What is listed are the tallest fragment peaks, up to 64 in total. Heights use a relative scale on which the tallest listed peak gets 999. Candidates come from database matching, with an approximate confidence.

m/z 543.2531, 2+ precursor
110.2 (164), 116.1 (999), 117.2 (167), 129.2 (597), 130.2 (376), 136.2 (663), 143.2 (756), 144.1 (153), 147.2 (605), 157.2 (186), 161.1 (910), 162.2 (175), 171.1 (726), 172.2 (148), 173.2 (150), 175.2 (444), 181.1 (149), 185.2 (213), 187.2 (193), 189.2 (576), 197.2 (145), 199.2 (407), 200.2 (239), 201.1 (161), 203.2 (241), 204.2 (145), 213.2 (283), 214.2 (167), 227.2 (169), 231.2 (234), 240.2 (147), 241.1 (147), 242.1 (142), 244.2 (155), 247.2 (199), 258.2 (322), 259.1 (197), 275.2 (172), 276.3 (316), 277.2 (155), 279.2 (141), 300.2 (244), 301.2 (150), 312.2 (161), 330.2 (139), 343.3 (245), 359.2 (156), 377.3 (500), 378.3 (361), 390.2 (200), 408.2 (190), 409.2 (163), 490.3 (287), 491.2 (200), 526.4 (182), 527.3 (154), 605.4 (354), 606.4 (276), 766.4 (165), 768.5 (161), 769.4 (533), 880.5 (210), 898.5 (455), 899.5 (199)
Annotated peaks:
m/z 161.1: a2
m/z 171.1: b2-H2O
m/z 136.2: imm Y
m/z 147.2: y1
m/z 129.2: y1-H2O
m/z 189.2: b2
m/z 377.3: y3
m/z 605.4: y5
m/z 276.3: y2
m/z 490.3: y4
m/z 300.2: b3-H2O
m/z 768.5: y6
m/z 359.2: y3-H2O
First choice: STEYDLTEK
Confidence: 0.99
PTMs: none
Molecular formula: C46H72N10O20
Theoretical neutral mass: 1084.4924 Da
Error: -0.7 ppm
Backbone bonds with an ion: 7 of 8
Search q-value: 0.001
Neutral mass: 1084.492 Da

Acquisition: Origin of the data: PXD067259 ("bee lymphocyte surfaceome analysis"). Sampled organism(s): Apis mellifera. Sample conditions: material: hemocytes; extract: cell-surface tryptic shaving peptides. The protease here was trypsin. Instrument and fragmentation method: Orbitrap Exploris 240, HCD. MS2 resolution: low (0.5 m/z tolerance).